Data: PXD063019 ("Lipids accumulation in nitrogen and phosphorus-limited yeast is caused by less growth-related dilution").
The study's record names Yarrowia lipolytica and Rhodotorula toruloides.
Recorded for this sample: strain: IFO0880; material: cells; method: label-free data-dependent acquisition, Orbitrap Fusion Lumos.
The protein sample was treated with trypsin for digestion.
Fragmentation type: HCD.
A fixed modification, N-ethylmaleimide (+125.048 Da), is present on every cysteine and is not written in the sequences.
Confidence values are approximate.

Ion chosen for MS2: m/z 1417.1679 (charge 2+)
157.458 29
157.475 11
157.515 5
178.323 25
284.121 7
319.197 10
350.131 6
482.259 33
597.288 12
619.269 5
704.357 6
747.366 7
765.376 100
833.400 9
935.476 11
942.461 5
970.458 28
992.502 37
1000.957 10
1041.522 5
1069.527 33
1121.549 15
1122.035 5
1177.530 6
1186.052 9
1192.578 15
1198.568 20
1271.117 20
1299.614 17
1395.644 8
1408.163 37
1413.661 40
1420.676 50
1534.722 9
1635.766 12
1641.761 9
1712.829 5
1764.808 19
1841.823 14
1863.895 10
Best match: YEGIQLEHVETNPMAEGGLPADYTAK (confidence 99%)
Formula: C124H189N31O43S; Monoisotopic mass: 2832.3276 Da; Share of listed intensity explained: 89%; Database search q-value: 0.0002
Explained peaks: 284.121 (internal PAD), 319.197 (y3), 350.131 (b3), 482.259 (y4), 597.288 (y5), 619.269 (internal PADYTA), 704.357 (b6), 747.366 (y7-H2O), 765.376 (y7), 833.400 (b7), 935.476 (y9), 942.461 (a8), 970.458 (b8), 992.502 (y10), 1000.957 (y19 2+), 1069.527 (b9), 1121.549 (y11), 1122.035 (y21 2+), 1177.530 (y22-NH3 2+), 1186.052 (y22 2+), 1192.578 (y12), 1198.568 (b10), 1271.117 (y24 2+), 1299.614 (b11), 1395.644 (b12-H2O), 1408.163 (p-H2O 2+), 1413.661 (b12), 1420.676 (y14), 1534.722 (y15), 1635.766 (y16), 1641.761 (b14), 1764.808 (y17), 1841.823 (b16), 1863.895 (y18)